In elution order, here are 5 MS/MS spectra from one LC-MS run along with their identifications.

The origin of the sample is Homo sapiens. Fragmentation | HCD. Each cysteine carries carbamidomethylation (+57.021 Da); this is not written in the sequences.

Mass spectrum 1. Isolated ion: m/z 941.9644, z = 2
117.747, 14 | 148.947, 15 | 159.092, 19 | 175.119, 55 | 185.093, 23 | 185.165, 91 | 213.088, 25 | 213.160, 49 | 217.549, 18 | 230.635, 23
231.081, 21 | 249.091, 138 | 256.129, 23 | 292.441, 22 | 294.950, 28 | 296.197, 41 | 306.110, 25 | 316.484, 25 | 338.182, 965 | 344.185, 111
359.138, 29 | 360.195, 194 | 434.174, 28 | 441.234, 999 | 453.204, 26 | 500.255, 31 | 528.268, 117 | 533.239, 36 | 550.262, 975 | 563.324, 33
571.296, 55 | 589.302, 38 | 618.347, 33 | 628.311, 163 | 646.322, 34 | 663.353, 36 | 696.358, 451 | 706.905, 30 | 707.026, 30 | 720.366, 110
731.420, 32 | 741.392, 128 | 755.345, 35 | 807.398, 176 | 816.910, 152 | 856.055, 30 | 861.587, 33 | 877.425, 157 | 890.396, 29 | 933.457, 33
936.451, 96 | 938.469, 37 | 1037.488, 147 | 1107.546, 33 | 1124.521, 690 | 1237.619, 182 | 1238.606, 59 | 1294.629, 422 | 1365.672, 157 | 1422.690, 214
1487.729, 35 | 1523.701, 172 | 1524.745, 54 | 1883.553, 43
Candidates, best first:
- LVM(ox)TGAGISTESGIPDYR: 0.99
Calculated mass: 1881.9142 Da
Backbone bonds with an ion: 16 of 17
Residues whose order the peaks leave open: L1-V2
Marked peaks:
y1 +R: 175.119
y2 +Y: 338.182
y3 +D: 453.204
y4 +P: 550.262
y5 +I: 663.353
y6 +G: 720.366
y7 +S: 807.398
y8 +E: 936.451
y9 +T: 1037.488
y10 +S: 1124.521
y11 +I: 1237.619
y12 +G: 1294.629
y13 +A: 1365.672
y14 +G: 1422.690
b2 +LV: 213.160
b3 +M(ox): 360.195
b6 +TGA: 589.302
b7 +G: 646.322
y4-NH3: 533.239
b3-CH4SO: 296.197
b5-H2O: 500.255
b6-H2O: 571.296
b7-H2O: 628.311
b8-H2O: 741.392
a2: 185.165
precursor-NH3²⁺: 933.457
internal PD-CO: 185.093
internal PD: 213.088
internal M(ox)T-H2O: 231.081
internal M(ox)T: 249.091
internal M(ox)TG: 306.110

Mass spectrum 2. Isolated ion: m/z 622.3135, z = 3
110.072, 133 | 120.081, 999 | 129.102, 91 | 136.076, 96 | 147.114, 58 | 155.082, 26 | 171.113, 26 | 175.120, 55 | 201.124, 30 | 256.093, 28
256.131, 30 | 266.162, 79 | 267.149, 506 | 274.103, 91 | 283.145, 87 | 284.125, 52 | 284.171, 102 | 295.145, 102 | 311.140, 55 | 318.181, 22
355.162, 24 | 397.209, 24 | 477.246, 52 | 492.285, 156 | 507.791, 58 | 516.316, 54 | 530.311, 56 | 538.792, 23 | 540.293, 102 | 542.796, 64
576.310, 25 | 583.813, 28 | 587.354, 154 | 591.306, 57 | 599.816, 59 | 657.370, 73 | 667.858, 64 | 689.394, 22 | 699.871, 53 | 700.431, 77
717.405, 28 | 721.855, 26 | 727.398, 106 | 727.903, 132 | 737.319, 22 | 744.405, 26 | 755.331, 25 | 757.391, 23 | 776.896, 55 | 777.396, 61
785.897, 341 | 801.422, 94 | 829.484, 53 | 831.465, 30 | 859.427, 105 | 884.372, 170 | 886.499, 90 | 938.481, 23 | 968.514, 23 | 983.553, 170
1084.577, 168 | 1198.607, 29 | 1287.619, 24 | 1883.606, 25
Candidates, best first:
- FFGDTVNPDKVDFVHK: 0.99
Calculated mass: 1863.9155 Da
Backbone bonds with an ion: 10 of 15
Residues whose order the peaks leave open: T5-V6, P8-K10, V11-D12, F13-V14
Marked peaks:
y1 +K: 147.114
y2 +H: 284.171
y4 +FV: 530.311
y6 +VD: 744.405
y9 +PDK: 1084.577
y9²⁺: 542.796
y10 +N: 1198.607
y10²⁺: 599.816
y12²⁺ +TV: 699.871
y13²⁺ +D: 757.391
y14²⁺ +G: 785.897
y15²⁺ +F: 859.427
b2 +FF: 295.145
y1-H2O: 129.102
y2-H2O: 266.162
y10-NH3²⁺: 591.306
y14-H2O²⁺: 776.896
y14-NH3²⁺: 777.396
a2: 267.149
internal TV: 201.124
internal GDT-H2O: 256.093
internal GDT: 274.103
imm. H: 110.072
imm. F: 120.081

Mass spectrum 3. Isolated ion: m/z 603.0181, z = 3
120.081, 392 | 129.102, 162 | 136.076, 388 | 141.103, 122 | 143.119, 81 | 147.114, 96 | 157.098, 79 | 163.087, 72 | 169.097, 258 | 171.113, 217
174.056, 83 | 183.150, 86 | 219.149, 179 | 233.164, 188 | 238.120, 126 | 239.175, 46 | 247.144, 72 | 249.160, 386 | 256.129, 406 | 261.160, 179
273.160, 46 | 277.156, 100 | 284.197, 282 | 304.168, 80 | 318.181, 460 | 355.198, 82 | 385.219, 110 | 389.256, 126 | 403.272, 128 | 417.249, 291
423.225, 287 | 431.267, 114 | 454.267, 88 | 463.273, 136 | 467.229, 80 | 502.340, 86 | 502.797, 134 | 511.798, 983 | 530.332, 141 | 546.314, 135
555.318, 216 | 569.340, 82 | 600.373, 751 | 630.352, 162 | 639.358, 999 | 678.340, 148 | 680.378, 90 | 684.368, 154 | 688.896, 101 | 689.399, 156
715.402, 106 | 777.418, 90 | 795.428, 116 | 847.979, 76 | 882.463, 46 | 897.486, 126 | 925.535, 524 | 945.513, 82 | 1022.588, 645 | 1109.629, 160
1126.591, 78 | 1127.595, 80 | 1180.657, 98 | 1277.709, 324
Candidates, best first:
- IGLFVPASPPLDPEKVK: 0.99
Calculated mass: 1806.0291 Da
Backbone bonds with an ion: 11 of 16
Residues whose order the peaks leave open: I1-G2, P10-L11, P13-V16
Marked peaks:
y1 +K: 147.114
y5: 600.373
y6 +D: 715.402
y8 +PL: 925.535
y8²⁺: 463.273
y9 +P: 1022.588
y9²⁺: 511.798
y10 +S: 1109.629
y10²⁺: 555.318
y11 +A: 1180.657
y12 +P: 1277.709
y12²⁺: 639.358
y13²⁺ +V: 688.896
b2 +IG: 171.113
b3 +L: 284.197
b4 +F: 431.267
b5 +V: 530.332
y1-H2O: 129.102
y8-H2O²⁺: 454.267
y9-H2O²⁺: 502.797
y10-H2O²⁺: 546.314
y12-H2O²⁺: 630.352
y13-NH3²⁺: 680.378
a2: 143.119
a4: 403.272
a5: 502.340
internal PA-CO: 141.103
internal PA: 169.097
internal FV-CO: 219.149
internal LF-CO: 233.164
internal PAS-H2O: 238.120
internal FV: 247.144
internal PAS: 256.129
internal LF: 261.160
internal GLF: 318.181
internal PEK: 355.198
internal GLFV: 417.249
internal PPLD: 423.225
imm. F: 120.081
y13²⁺ isotope: 689.399

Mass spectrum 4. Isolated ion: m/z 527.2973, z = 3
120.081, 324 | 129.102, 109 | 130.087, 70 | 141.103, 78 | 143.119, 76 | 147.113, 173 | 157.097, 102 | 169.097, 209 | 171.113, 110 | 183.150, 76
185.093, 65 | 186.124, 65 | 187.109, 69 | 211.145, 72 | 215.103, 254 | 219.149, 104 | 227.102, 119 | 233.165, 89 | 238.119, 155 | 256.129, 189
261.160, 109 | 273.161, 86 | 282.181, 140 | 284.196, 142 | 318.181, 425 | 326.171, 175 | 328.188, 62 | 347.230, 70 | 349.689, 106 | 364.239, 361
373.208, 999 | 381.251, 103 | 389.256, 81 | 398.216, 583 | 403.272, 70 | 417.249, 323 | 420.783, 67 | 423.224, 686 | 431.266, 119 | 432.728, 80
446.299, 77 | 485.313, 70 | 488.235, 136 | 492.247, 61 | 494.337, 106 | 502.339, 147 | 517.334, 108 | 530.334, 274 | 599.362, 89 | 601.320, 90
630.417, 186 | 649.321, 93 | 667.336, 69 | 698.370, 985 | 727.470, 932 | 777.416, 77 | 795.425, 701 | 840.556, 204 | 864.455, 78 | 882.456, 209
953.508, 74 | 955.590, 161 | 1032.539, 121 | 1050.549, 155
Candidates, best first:
- IGLFVPASPPLDPEK: 0.99
Calculated mass: 1578.8657 Da
Backbone bonds with an ion: 11 of 14
Residues whose order the peaks leave open: I1-G2, P6-A7, P13-E14
Marked peaks:
y1 +K: 147.113
y3 +PE: 373.208
y3²⁺: 187.109
y4 +D: 488.235
y5 +L: 601.320
y6 +P: 698.370
y6²⁺: 349.689
y7 +P: 795.425
y7²⁺: 398.216
y8 +S: 882.456
y10 +PA: 1050.549
b2 +IG: 171.113
b3 +L: 284.196
b4 +F: 431.266
b5 +V: 530.334
y1-H2O: 129.102
y1-NH3: 130.087
y7-H2O: 777.416
y8-H2O: 864.455
y8-H2O²⁺: 432.728
y10-H2O: 1032.539
a2: 143.119
a4: 403.272
a5: 502.339
internal PA-CO: 141.103
internal SP-CO: 157.097
internal PA: 169.097
internal PL-CO: 183.150
internal SP: 185.093
internal PL: 211.145
internal PE: 227.102
internal LF-CO: 233.165
internal PAS-H2O: 238.119
internal PAS: 256.129
internal LF: 261.160
internal GLF: 318.181
internal PLD: 326.171
internal GLFV: 417.249
internal PPLD: 423.224
internal PPLDPE: 649.321
imm. F: 120.081

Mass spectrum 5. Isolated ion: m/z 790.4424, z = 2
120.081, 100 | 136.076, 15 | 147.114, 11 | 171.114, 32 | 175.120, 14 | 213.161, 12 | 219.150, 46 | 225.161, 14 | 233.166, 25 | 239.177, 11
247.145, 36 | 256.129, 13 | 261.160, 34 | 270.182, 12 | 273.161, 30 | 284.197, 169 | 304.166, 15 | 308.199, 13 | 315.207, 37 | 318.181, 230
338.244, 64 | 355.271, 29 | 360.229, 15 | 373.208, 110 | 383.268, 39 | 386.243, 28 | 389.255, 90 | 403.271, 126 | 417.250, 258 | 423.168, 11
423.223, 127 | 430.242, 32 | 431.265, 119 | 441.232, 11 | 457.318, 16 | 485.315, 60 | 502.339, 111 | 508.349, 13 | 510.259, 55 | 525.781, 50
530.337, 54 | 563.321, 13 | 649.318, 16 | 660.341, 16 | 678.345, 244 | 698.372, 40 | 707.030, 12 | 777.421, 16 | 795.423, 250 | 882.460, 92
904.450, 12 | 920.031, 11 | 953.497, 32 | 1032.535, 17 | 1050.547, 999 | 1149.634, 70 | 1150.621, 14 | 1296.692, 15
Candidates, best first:
- IGLFVPASPPLDPEK: 0.99
Calculated mass: 1578.8657 Da
Backbone bonds with an ion: 10 of 14
Residues whose order the peaks leave open: I1-G2, P10-D12, P13-E14
Marked peaks:
y1 +K: 147.114
y3 +PE: 373.208
y6 +PLD: 698.372
y7 +P: 795.423
y8 +S: 882.460
y9 +A: 953.497
y10 +P: 1050.547
y10²⁺: 525.781
y11 +V: 1149.634
y12 +F: 1296.692
b2 +IG: 171.114
b3 +L: 284.197
b4 +F: 431.265
b5 +V: 530.337
y7-H2O: 777.421
y10-H2O: 1032.535
a4: 403.271
a5: 502.339
internal FV-CO: 219.150
internal LF-CO: 233.166
internal FV: 247.145
internal PAS: 256.129
internal LF: 261.160
internal PPL: 308.199
internal GLF: 318.181
internal LFV: 360.229
internal GLFV: 417.250
internal PPLD: 423.223
internal PASPPL: 563.321
internal PPLDPE: 649.318
imm. F: 120.081